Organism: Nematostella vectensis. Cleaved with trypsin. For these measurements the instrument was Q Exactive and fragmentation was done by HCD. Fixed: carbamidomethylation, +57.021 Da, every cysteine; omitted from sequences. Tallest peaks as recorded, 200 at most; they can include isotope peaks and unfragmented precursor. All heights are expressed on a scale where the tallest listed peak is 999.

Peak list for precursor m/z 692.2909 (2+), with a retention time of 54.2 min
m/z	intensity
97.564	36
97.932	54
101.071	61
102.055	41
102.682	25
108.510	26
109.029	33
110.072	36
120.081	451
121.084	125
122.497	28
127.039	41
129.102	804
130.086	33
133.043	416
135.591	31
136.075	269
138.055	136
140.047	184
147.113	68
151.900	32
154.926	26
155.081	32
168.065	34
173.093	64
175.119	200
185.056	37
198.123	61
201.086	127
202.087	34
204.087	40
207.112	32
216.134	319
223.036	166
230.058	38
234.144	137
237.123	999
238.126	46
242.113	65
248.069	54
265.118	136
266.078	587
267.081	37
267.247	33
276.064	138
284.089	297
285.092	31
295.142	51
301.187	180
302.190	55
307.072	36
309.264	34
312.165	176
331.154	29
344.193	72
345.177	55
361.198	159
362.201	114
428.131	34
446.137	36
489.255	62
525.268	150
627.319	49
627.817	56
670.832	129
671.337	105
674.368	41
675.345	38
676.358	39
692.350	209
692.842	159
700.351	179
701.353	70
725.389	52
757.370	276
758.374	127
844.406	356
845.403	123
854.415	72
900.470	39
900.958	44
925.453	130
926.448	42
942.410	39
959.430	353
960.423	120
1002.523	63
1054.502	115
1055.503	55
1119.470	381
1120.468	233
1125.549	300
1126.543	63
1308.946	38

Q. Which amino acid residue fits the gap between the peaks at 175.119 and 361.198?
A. The separation is 186.079, consistent with tryptophan (W) at residue mass 186.079.

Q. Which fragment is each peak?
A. 101.071 Q immonium, 133.043 C(cam) immonium, 136.075 Y immonium, 175.119 y1, 237.123 a2, 238.126 a2 13C, 242.113 internal SGP, 265.118 b2, 361.198 y2, 489.255 y3, 700.351 y5, 701.353 y5 13C, 757.370 y6, 758.374 y6 13C, 844.406 y7, 845.403 y7 13C, 942.410 y8-NH3, 959.430 y8, 1119.470 y9, 1120.468 y9 13C

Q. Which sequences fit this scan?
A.
* TYCDSGPNQWR (99%)

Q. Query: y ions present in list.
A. y1, y2, y3, y5, y6, y7, y8 and y9.

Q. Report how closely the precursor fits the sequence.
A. The theoretical m/z is 692.2910, which gives an error of -0.1 ppm.

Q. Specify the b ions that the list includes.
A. b2.